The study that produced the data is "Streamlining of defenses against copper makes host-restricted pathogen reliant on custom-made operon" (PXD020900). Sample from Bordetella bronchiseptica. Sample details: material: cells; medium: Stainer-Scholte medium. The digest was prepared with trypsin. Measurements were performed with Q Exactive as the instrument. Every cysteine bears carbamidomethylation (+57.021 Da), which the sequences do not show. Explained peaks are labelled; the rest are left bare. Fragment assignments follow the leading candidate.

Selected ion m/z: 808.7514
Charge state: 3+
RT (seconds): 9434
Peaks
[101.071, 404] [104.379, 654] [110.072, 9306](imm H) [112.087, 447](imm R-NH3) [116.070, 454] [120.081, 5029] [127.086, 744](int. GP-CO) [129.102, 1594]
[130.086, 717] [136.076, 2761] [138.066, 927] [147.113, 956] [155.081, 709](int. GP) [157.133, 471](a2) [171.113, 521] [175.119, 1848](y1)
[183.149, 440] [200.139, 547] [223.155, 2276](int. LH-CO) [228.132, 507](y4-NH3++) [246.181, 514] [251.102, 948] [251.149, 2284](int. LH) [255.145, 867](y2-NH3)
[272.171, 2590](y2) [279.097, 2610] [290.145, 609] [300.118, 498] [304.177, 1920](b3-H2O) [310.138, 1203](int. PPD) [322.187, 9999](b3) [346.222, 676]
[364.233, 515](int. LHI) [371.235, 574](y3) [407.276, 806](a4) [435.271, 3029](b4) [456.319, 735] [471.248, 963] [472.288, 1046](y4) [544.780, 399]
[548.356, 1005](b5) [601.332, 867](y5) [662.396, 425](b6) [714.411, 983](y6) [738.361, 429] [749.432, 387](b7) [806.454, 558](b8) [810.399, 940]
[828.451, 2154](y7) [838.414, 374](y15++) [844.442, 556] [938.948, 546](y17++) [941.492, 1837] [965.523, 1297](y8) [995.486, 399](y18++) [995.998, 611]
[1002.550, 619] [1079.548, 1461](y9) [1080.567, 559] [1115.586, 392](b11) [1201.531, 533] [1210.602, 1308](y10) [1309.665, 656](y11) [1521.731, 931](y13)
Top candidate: ALHILNSGPPDVMNHNLETVPR (0.99)
Mods: none
Elemental formula: C105H170N32O32S
Mass error: -2.3 ppm
Explained intensity: 65%
Bonds covered: 18 of 21
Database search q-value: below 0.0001
Protein: Lipoyl synthase (lipA, Q7WR00)
Taxon: Bordetella bronchiseptica
Precursor neutral mass: 2423.232 Da